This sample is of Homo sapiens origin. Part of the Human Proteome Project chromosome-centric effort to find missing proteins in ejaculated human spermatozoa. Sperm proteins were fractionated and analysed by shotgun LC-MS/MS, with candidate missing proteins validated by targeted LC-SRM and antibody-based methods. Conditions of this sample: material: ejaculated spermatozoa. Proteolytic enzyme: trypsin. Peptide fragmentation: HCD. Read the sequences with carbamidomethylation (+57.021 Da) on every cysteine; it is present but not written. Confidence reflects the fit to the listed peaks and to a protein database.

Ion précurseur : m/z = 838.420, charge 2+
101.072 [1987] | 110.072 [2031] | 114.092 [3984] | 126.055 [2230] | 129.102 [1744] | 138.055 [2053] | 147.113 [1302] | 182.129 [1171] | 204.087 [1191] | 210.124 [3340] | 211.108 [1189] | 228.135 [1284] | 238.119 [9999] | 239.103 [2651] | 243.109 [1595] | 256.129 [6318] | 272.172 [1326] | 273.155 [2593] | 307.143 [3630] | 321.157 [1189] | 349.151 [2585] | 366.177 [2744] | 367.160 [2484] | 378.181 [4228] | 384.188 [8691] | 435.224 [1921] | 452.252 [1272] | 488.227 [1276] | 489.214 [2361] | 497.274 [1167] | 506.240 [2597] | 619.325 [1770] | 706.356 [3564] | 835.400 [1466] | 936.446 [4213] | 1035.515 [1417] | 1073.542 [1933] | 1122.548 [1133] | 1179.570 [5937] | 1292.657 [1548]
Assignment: [+42.0106]-VNQIGSVTESIQACK
ID confidence: 0.50
Other contenders: [+42.0106]-VNQIGSVTESLQACK, probability 0.50
I/L variants: identical fragment masses.
Peaks accounted for, assuming the first: 147.113 (y1 +K), 307.143 (y2 +C), 378.181 (y3 +A), 506.240 (y4 +Q), 619.325 (y5 +I), 706.356 (y6 +S), 835.400 (y7 +E), 936.446 (y8 +T), 1035.515 (y9 +V), 1122.548 (y10 +S), 1179.570 (y11 +G), 1292.657 (y12 +I), 256.129 (b2 +[+42.0106]-VN), 384.188 (b3 +Q), 497.274 (b4 +I), 129.102 (y1-H2O), 488.227 (y4-H2O), 489.214 (y4-NH3), 238.119 (b2-H2O), 239.103 (b2-NH3), 366.177 (b3-H2O), 367.160 (b3-NH3), 114.092 (a1), 228.135 (a2), 243.109 (internal NQ), 101.072 (immonium Q)